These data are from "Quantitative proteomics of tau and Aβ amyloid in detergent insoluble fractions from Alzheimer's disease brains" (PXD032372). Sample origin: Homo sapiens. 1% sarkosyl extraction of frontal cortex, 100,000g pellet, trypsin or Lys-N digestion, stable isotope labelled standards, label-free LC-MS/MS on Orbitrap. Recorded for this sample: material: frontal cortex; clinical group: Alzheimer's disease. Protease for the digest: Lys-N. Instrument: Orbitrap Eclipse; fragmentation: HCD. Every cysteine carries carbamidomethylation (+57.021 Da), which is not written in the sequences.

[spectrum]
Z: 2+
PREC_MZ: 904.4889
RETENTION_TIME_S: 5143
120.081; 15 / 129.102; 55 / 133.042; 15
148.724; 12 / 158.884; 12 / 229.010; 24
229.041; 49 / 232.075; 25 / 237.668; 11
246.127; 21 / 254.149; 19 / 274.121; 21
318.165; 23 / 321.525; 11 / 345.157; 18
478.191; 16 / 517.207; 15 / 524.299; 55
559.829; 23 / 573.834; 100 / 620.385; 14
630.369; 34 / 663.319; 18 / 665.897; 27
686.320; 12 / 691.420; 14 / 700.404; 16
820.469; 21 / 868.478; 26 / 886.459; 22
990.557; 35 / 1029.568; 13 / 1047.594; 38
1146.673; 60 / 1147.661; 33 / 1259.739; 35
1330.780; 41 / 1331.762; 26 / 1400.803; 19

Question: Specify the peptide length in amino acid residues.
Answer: Peptide length = 18 residues.

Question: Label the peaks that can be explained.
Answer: 133.042 is imm C(cam) | 232.075 is int AC | 246.127 is int CI-28 | 274.121 is int CI | 318.165 is y3 | 345.157 is int IAC | 478.191 is y4 | 524.299 is b11^2+ | 573.834 is b12^2+ | 620.385 is b6 | 630.369 is b13^2+ | 665.897 is b14^2+ | 691.420 is b7 | 820.469 is b8 | 990.557 is b10 | 1029.568 is b11-18 | 1047.594 is b11 | 1146.673 is b12 | 1259.739 is b13 | 1330.780 is b14

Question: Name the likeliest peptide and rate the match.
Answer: KVAHALAEGLGVIACIGE (confidence 99%)

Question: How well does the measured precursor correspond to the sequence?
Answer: That is an error of -1.6 ppm, since the calculated m/z is 904.4904.

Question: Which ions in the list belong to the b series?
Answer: b6, b7, b8, b10, b11, b12, b13 and b14.

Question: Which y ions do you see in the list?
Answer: y3 and y4.